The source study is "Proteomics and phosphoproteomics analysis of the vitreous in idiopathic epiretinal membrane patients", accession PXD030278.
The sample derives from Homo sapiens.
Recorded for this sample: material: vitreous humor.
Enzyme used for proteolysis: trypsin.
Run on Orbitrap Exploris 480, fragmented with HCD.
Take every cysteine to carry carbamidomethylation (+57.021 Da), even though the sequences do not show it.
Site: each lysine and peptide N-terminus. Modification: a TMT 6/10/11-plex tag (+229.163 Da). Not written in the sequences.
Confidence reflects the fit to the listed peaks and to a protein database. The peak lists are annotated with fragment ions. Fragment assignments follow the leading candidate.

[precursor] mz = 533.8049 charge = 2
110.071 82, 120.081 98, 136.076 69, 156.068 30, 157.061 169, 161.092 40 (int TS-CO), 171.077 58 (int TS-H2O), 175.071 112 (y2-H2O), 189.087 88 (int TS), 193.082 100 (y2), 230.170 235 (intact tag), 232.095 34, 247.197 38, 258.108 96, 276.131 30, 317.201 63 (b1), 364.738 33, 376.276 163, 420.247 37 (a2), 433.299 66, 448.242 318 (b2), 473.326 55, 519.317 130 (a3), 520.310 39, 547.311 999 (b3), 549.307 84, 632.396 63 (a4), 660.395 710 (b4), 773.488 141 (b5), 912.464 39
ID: SMVILTSS [confident]
Modified residues: only the fixed ones; Formula: C43[13C]4H84N9[15N]O15S; Theoretical neutral mass: 1065.5943 Da; Intensity explained: 73%; Species: Homo sapiens; Peptide ends: one end was not made by the enzyme